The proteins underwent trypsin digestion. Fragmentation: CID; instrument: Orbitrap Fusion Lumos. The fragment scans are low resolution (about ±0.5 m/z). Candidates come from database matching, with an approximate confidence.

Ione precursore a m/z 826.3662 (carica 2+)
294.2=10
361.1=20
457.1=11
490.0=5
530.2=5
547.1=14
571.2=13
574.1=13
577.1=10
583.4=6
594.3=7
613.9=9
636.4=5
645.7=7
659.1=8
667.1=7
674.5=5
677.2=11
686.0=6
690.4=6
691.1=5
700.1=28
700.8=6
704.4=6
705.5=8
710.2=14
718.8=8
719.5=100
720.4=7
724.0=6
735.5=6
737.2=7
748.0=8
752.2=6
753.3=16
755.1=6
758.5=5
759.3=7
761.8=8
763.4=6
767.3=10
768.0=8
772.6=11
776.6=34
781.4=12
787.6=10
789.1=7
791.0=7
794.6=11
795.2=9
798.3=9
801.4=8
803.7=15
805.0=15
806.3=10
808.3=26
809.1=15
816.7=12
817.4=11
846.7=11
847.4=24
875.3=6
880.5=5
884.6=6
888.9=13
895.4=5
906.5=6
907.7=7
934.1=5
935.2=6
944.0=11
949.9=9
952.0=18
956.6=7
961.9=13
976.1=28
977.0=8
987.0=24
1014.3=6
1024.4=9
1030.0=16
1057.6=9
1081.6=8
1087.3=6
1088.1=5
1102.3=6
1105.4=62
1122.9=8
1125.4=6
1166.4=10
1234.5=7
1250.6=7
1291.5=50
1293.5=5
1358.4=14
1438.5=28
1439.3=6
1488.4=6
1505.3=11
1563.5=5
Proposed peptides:
  VNFGEEEFENYFK | 0.99
Modified residues: none; Molecular formula: C77H102N16O25; Calculated mass: 1650.7202 Da; Precursor mass error: -1.4 ppm; Explained intensity: 35%; Observed mass: 1650.718 Da; Residues whose order the peaks leave open: F8-E9, F12-K13
Fragment annotation: 294.2 (y2), 361.1 (b3), 457.1 (y3), 530.2 (b5-NH3), 547.1 (b5), 571.2 (y4), 659.1 (b6-NH3), 719.5 (y11(2+)), 776.6 (y12(2+)), 817.4 (prec-H2O(2+)), 847.4 (y6), 935.2 (b8-NH3), 1105.4 (y8), 1234.5 (y9), 1291.5 (y10), 1358.4 (b11), 1438.5 (y11)